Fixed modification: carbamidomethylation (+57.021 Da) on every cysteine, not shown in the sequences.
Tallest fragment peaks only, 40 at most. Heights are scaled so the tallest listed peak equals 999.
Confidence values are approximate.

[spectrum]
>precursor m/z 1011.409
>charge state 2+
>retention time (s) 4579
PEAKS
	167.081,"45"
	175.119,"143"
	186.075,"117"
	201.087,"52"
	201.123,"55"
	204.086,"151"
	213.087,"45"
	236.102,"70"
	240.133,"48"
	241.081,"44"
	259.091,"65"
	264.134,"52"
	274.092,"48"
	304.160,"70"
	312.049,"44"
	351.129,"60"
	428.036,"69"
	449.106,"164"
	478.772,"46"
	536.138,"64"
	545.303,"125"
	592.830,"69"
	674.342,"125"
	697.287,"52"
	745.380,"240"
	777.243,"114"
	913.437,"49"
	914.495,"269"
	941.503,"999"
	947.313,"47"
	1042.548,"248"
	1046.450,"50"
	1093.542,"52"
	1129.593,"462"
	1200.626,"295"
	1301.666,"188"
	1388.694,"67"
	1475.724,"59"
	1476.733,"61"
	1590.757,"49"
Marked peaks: 175.119 y_1; 304.160 y_2; 545.303 y_4; 674.342 y_5; 745.380 y_6; 941.503 y_8; 1042.548 y_9; 1129.593 y_10; 1200.626 y_11; 1301.666 y_12; 1388.694 y_13; 1475.724 y_14; 1590.757 y_15; 167.081 b_2-H3PO4; 449.106 b_4-H3PO4; 536.138 b_5-H3PO4; 201.087 AE internal; 1476.733 y_14 M+1
Putative IDs:
#1 S(ph)PS(ph)DSSTASTPVAEQIER, almost certain
Formula: C75H126N22O39P2
Theoretical neutral mass: 2020.8028 Da
Bond coverage: 13 of 17
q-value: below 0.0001
Protein match: Drebrin (DBN1, F6WFH5)
Organism: Macaca mulatta
Observed mass: 2020.803 Da
Residues the ladder does not order: S1-S3, P11-V12, Q15-I16

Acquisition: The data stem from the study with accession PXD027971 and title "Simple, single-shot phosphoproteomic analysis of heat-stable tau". Species in the dataset: Macaca mulatta and Rattus norvegicus. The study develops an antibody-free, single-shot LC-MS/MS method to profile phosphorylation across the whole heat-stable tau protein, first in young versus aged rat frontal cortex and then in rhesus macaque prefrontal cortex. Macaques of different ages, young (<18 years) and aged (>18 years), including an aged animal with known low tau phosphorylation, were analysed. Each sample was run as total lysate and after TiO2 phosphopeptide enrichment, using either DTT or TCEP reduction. Conditions of this sample: material: dorsolateral prefrontal cortex; time: 28.6 years of age; age group: aged; extract: heat-stable fraction, TiO2 phosphopeptide enrichment. Proteolytic enzyme: trypsin. The instrument was Q Exactive.